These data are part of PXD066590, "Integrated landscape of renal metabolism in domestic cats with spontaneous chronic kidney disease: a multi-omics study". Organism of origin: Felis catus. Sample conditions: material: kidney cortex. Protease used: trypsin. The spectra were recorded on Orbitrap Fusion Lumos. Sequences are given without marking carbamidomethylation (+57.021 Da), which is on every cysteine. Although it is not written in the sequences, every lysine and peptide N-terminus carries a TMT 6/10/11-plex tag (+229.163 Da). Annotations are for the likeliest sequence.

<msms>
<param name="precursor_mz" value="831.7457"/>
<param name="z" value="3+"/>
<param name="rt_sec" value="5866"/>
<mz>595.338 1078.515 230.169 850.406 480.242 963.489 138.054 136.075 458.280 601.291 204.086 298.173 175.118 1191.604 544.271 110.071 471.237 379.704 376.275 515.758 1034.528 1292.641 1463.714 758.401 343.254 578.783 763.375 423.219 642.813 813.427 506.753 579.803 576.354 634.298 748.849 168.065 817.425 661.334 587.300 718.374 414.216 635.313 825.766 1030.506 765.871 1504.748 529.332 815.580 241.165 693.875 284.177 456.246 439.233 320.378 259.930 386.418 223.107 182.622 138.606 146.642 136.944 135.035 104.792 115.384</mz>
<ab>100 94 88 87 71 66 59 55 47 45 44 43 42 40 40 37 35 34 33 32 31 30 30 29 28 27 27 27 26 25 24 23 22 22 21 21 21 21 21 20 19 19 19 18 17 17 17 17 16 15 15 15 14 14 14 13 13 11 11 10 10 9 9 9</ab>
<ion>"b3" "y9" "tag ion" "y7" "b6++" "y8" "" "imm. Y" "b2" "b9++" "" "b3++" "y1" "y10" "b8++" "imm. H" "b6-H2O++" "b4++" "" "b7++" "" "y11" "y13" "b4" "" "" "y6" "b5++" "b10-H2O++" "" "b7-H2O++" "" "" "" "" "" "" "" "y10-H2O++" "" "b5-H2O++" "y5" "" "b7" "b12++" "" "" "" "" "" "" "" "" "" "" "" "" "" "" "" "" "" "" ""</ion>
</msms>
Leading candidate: VEHYSNAGNTLDLSQSIMER
ID confidence: high
Close rivals: n/a
Theoretical neutral mass: 2492.2168 Da | Error: -0.6 ppm | Share of listed intensity explained: 64% | From protein: Xanthine dehydrogenase/oxidase (XDH, Q9MYW6) | Organism: Felis catus | Neutral mass: 2492.215 Da